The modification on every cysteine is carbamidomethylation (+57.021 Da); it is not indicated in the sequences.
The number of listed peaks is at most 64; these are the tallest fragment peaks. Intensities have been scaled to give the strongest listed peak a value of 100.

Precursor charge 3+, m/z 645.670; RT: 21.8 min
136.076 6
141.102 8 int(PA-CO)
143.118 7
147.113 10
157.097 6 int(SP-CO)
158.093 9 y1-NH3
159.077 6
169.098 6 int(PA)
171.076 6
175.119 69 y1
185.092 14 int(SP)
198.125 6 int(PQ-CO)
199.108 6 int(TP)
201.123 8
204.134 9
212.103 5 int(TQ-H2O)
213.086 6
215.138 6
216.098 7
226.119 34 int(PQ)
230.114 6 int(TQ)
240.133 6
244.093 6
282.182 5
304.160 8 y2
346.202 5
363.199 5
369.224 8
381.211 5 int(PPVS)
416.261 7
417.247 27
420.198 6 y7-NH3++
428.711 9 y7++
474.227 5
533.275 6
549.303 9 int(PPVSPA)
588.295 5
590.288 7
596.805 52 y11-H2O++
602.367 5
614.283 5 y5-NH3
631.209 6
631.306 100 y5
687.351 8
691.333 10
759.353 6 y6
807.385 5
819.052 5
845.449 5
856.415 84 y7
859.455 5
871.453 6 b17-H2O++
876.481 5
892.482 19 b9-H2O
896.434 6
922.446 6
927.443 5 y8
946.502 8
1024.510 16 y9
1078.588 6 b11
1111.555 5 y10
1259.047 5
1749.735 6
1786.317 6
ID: AKTQTPPVSPAPQPTEER as its M+1 isotope 90%
Theoretical neutral mass: 1932.9905 Da
Protein: Src substrate cortactin (CTTN, Q14247)
Organism: Homo sapiens
Measured neutral mass: 1933.988 Da (M+1 peak)

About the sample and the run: Source species: Homo sapiens. Sample details: material: lymph node metastasis tissue; clinical group: metastatic melanoma; extract: tryptic peptides, SCX fractionated; method: nano-LC C18, Q Exactive top10 DDA; fraction: SCX fraction 60 mM KCl. Enzyme used for proteolysis: trypsin. Fragmentation method: HCD.